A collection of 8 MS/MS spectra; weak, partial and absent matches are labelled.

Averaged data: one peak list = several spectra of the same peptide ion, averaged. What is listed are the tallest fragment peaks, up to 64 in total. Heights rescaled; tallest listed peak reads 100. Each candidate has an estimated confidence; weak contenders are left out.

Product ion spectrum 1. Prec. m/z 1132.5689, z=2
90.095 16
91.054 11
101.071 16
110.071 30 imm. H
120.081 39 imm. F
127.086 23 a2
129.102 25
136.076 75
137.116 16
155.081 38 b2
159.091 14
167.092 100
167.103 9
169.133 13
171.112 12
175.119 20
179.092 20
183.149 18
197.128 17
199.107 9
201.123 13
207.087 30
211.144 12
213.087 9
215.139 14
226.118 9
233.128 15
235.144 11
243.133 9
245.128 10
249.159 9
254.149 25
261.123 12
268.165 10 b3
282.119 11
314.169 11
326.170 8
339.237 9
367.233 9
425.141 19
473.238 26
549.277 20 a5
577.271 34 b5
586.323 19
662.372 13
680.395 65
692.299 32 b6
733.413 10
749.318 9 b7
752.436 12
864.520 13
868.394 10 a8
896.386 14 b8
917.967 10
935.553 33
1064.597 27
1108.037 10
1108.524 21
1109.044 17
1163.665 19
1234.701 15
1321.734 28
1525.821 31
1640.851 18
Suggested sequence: GPLDH(+57.02)DGFSAVEAIAPGVIER(+57.02)
Est. probability: 0.70
Other contenders: GPLD(+57.02)HDGFSAVEAIAPGVIER(+57.02), probability 0.15

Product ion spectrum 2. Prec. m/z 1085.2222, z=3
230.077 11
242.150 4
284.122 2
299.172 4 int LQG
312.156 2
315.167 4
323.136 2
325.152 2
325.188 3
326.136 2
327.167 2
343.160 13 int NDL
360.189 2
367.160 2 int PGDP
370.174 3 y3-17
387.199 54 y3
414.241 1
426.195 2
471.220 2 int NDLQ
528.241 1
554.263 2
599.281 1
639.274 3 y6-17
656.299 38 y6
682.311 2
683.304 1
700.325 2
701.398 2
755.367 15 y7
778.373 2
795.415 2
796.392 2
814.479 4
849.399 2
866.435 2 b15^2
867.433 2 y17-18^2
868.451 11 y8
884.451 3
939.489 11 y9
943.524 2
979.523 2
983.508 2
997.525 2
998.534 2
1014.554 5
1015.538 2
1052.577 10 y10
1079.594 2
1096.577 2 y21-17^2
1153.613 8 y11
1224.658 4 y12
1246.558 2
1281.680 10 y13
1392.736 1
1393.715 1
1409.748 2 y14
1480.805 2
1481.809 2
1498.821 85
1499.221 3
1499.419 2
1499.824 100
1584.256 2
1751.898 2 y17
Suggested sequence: MSKSDVFHLDLTKNDLQGATLAIVPGDPDR
Est. probability: 0.90

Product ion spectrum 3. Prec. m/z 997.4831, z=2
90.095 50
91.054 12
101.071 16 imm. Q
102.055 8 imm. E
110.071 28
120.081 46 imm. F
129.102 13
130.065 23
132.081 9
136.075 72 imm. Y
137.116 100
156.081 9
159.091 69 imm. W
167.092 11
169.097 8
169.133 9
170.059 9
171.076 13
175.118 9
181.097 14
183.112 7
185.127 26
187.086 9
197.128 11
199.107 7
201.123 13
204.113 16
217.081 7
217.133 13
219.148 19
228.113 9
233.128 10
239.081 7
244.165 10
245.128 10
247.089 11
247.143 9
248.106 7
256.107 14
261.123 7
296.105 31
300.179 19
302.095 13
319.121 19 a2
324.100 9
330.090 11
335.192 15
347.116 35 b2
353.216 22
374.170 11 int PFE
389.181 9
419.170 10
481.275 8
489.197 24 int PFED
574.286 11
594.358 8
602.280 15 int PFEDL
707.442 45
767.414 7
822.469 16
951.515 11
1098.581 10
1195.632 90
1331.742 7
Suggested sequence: (+57.02)-WCY(+57.02)K(+57.02)PFEDLIQPAR(+57.02)
Est. probability: 0.40
Other contenders: (+57.02)-WCY(+57.02)KPFED(+57.02)LIQPAR(+57.02), probability 0.10; (+57.02)-WCY(+57.02)KPFE(+57.02)DLIQPAR(+57.02), probability 0.10

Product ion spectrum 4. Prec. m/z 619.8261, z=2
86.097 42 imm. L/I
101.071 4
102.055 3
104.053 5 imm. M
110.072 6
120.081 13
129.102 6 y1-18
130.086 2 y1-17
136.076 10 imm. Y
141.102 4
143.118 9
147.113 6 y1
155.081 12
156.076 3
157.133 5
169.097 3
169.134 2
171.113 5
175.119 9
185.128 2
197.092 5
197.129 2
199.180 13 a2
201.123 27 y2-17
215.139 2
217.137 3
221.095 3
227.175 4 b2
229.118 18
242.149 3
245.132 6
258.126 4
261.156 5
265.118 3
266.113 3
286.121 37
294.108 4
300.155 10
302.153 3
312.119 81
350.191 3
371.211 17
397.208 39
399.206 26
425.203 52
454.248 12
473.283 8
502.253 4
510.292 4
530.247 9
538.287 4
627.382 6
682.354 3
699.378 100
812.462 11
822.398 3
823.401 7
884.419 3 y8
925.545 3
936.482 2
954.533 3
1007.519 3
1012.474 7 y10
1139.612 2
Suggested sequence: LLGAGMSDYLAK
Est. probability: 0.90

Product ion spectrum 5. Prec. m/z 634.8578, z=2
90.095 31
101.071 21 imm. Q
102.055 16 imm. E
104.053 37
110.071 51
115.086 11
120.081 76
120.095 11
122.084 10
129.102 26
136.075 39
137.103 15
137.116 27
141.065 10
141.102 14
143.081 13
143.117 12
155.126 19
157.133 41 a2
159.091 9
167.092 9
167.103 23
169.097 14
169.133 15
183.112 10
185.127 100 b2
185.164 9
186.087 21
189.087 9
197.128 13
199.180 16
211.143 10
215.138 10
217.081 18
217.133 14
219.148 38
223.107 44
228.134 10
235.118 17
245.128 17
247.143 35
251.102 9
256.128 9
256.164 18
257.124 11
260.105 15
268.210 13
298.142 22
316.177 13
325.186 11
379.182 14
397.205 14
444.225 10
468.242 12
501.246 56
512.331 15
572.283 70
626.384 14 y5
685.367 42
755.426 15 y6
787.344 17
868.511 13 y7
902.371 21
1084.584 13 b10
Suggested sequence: ALSELEQIVTR(+10.01)
Est. probability: 0.90

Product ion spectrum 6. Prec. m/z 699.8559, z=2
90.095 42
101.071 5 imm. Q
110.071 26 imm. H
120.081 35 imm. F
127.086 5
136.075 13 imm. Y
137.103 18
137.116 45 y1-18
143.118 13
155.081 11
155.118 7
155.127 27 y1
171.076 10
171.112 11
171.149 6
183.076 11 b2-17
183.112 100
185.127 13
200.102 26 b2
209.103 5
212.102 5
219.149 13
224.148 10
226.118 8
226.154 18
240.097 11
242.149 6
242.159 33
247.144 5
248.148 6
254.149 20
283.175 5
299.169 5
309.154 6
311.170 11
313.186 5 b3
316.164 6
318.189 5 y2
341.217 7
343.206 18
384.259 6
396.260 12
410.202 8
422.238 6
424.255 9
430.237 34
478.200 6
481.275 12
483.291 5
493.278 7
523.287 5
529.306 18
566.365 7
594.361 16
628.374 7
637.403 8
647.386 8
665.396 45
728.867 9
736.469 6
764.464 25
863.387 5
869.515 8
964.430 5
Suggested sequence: AQIAHFFEHYK(+8.01)
Est. probability: 0.90

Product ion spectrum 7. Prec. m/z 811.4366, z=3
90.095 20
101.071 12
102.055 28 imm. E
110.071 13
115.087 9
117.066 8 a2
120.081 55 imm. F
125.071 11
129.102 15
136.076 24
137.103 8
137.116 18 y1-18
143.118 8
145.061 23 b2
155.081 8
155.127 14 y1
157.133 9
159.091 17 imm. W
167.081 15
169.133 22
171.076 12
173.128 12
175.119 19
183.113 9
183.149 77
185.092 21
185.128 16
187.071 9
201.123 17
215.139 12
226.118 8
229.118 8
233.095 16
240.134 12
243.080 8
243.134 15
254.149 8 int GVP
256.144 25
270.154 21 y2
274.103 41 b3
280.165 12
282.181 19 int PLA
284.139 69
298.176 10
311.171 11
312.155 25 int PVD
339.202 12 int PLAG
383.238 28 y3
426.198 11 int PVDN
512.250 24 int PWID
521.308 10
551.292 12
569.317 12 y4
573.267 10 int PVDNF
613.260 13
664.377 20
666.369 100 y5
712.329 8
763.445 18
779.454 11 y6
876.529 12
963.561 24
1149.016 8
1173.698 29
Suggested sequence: SGELPVDNFGVPLAGSLIPWIDK(+8.01)
Est. probability: 0.90

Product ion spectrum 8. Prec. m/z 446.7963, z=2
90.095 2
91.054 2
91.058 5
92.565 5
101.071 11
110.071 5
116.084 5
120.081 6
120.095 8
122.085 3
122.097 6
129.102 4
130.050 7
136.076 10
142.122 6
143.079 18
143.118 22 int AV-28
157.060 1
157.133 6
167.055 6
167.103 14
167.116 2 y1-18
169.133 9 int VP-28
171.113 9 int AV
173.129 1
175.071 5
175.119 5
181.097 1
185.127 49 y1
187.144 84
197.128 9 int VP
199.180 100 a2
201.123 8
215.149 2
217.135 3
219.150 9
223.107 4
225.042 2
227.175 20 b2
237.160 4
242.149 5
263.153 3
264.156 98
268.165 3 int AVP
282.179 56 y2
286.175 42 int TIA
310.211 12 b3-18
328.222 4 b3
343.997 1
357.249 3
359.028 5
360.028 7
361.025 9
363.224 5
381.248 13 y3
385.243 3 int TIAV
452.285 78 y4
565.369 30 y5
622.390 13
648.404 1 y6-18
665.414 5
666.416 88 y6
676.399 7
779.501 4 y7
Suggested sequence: LITIAVPR(+10.01)
Est. probability: 0.99

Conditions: The sample under study is from Escherichia coli. Which fragmentation method? HCD.